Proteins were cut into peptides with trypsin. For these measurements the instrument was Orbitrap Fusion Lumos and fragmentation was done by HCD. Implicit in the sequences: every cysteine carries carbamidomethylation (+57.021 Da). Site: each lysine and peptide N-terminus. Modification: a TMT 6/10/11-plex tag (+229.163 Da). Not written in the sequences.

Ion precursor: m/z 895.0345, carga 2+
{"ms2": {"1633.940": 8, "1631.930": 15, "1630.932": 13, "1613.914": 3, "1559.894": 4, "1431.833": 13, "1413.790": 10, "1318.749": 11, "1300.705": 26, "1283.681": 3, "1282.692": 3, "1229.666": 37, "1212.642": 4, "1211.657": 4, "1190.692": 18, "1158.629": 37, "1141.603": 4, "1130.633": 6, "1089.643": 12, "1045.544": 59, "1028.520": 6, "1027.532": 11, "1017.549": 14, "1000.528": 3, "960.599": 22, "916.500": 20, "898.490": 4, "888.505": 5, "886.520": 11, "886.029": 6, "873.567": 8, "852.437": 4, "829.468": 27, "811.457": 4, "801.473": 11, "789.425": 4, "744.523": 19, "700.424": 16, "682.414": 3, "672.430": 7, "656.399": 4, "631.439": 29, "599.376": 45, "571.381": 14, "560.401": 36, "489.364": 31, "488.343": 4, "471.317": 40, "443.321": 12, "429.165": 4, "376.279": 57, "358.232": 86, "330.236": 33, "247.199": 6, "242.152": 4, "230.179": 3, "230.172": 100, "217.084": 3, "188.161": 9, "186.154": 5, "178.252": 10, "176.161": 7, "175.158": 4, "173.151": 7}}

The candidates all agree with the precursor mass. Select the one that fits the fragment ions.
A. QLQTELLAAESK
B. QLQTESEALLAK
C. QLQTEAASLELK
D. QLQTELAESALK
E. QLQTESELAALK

Choice E, QLQTESELAALK. Matched b and y fragment ions: 12 for A, 18 for B, 14 for C, 16 for D and 22 for E.

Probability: 0.99
Fragment annotation: 217.084 -> ES internal; 230.172 -> whole tag; 242.152 -> LQ internal; 330.236 -> a1; 358.232 -> b1; 376.279 -> y1; 443.321 -> a2; 471.317 -> b2; 489.364 -> y2; 560.401 -> y3; 571.381 -> a3; 599.376 -> b3; 631.439 -> y4; 672.430 -> a4; 682.414 -> b4-H2O; 700.424 -> b4; 744.523 -> y5; 801.473 -> a5; 811.457 -> b5-H2O; 829.468 -> b5; 873.567 -> y6; 886.029 -> precursor-H2O++; 886.520 -> precursor-NH3++; 888.505 -> a6; 898.490 -> b6-H2O; 916.500 -> b6; 960.599 -> y7; 1017.549 -> a7; 1027.532 -> b7-H2O; 1028.520 -> b7-NH3; 1045.544 -> b7; 1089.643 -> y8; 1130.633 -> a8; 1141.603 -> b8-NH3; 1158.629 -> b8; 1190.692 -> y9; 1211.657 -> b9-H2O; 1212.642 -> b9-NH3; 1229.666 -> b9; 1282.692 -> b10-H2O; 1283.681 -> b10-NH3; 1300.705 -> b10; 1318.749 -> y10; 1413.790 -> b11; 1431.833 -> y11